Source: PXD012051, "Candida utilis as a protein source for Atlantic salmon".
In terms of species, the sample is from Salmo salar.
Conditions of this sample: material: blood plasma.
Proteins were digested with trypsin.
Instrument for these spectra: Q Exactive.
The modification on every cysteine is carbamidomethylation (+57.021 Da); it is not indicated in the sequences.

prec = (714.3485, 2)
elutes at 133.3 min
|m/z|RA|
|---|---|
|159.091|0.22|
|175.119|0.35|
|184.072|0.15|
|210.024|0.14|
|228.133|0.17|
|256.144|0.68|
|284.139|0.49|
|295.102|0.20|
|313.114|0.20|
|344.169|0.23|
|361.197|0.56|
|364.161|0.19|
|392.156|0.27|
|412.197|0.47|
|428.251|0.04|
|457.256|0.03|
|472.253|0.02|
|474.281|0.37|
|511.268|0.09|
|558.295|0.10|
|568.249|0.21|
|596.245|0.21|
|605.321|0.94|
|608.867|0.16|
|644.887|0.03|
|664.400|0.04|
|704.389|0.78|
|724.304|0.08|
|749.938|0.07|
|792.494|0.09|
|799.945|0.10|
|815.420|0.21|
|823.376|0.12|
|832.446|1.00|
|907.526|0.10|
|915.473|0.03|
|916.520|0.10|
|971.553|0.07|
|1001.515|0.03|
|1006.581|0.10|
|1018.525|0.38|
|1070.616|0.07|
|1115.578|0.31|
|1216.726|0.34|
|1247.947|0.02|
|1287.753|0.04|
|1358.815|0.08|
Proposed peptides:
1) (-17.03)-QGGSPWQVMIWR | uncertain, 50%
2) (-17.03)-QGGSPWQVMLWR | uncertain, 50%
These differ only by I and L, which have the same mass.
Explained peaks for the leading candidate: imm(W) 159.091, y(1) 175.119, int. QV 228.133, int. PW-CO 256.144, int. PW 284.139, b(4)-H2O 295.102, b(4) 313.114, y(2)-NH3 344.169, y(2) 361.197, b(5)-H2O 392.156, int. PWQ 412.197, y(3)-NH3 457.256, y(3) 474.281, int. PWQV 511.268, y(8)^2 558.295, a(6) 568.249, b(6) 596.245, y(4) 605.321, y(5) 704.389, b(7) 724.304, y(6)-NH3 815.420, b(8) 823.376, y(6) 832.446, y(7) 1018.525, y(8) 1115.578